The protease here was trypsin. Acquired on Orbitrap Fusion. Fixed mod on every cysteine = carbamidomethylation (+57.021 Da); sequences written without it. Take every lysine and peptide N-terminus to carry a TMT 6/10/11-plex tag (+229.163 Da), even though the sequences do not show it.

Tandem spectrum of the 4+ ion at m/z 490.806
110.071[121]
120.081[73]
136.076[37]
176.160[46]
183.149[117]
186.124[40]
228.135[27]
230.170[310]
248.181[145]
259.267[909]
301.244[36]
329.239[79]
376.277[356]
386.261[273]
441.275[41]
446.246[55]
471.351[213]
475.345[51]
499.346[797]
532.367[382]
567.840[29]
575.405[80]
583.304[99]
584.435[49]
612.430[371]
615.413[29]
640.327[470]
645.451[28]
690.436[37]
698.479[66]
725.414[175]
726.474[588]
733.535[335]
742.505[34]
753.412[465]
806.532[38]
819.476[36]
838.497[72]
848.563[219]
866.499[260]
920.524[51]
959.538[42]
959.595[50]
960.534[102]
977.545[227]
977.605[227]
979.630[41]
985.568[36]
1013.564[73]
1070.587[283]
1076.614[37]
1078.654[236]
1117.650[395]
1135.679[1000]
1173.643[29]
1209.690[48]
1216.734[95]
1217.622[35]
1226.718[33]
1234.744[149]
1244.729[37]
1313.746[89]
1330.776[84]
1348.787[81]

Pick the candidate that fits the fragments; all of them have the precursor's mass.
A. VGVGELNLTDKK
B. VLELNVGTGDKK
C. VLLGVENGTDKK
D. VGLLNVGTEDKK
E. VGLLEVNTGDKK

It is D, VGLLNVGTEDKK. Ion types: b and y; matched: 5 for A, 4 for B, 6 for C, 13 for D and 8 for E.

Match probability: 99%
Explained peaks:
1135.679 y6
499.346 b3
726.474 b5
612.430 b4
376.277 y1
733.535 y2
230.170 intact tag
386.261 b2
1078.654 y5
977.605 y4
848.563 y3
471.351 a3
1234.744 y7
1216.734 y7-18
1330.776 y8-18
1348.787 y8
329.239 b1
698.479 a5
959.595 y4-18
584.435 a4
301.244 a1
228.135 internal LN